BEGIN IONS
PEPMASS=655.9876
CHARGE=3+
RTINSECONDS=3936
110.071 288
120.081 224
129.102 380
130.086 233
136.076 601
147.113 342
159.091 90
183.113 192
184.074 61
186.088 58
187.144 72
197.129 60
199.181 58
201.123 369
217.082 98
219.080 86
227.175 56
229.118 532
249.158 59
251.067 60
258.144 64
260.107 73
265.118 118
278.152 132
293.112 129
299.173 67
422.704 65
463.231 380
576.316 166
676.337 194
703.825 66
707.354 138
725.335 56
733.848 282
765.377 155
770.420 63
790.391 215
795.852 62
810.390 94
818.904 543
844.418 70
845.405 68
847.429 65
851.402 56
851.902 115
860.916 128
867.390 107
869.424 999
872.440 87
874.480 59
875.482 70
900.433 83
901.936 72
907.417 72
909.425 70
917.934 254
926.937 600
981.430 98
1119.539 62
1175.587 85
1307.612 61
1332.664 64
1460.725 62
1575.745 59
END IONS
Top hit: LDTGIDRTLNC[Carbamidomethyl]MIGQMK
Match confidence: confident, 99%
Could also be: n/a
Modifications: carbamidomethylation on C11
Calculated mass: 1964.9482 Da
Precursor mass error: -3.7 ppm
Backbone bonds with an ion: 14 of 16
Neutral mass: 1964.941 Da
Annotation: 869.424 (y(15)(2+)); 926.937 (y(16)(2+)); 818.904 (y(14)(2+)); 229.118 (b(2)); 129.102 (y(1)-18); 463.231 (y(4)); 201.123 (a(2)); 147.113 (y(1)); 733.848 (y(12)(2+)); 917.934 (y(16)-18(2+)); 130.086 (y(1)-17); 790.391 (y(13)(2+)); 676.337 (y(11)(2+)); 576.316 (y(5)); 707.354 (y(6)); 278.152 (y(2)); 860.916 (y(15)-17(2+)); 867.390 (y(7)); 217.082 (DT internal); 981.430 (y(8)); 810.390 (y(14)-17(2+)); 872.440 (b(8)); 260.107 (QM internal); 299.173 (IGQ internal); 186.088 (GQ internal); 725.335 (y(12)-17(2+))

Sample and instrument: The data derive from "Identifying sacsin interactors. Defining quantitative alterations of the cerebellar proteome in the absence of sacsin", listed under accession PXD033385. The study covers Homo sapiens and Mus musculus. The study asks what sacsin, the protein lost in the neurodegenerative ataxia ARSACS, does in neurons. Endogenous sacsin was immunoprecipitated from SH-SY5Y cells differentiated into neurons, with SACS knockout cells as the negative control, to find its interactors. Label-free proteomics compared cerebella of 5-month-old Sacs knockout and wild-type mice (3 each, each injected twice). Conditions of this sample: strain: C57BL/6; material: cerebellum; genotype: wild type; extract: whole tissue lysate (8 M urea); method: Orbitrap Exploris 480. Enzyme: trypsin. Fragmentation type: HCD.